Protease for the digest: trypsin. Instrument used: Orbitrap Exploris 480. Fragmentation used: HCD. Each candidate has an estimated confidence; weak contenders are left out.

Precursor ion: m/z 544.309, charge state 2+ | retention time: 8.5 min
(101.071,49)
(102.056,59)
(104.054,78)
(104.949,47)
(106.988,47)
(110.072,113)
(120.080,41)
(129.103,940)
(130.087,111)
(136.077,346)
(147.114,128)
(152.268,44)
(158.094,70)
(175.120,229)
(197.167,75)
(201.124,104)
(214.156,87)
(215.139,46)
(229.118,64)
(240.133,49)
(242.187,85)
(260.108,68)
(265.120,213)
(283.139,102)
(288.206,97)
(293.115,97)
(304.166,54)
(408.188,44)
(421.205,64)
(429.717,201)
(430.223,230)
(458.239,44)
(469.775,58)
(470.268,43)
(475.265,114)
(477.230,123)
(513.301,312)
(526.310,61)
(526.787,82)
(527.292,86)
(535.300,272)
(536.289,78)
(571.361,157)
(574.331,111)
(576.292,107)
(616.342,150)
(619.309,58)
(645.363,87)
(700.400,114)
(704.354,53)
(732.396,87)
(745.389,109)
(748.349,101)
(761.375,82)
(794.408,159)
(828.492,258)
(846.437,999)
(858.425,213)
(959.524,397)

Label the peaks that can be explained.
175.12 y1, 288.21 y2, 616.34 y5, 745.39 y6, 846.44 y7, 959.52 y8, 242.19 b2, 158.09 y1-NH3, 527.29 y4-H2O, 535.30 precursor-H2O++, 101.07 imm. Q, 102.06 imm. E

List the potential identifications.
KLTEAQELR
Estimated confidence: 99%

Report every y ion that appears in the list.
y1, y2, y5, y6, y7 and y8.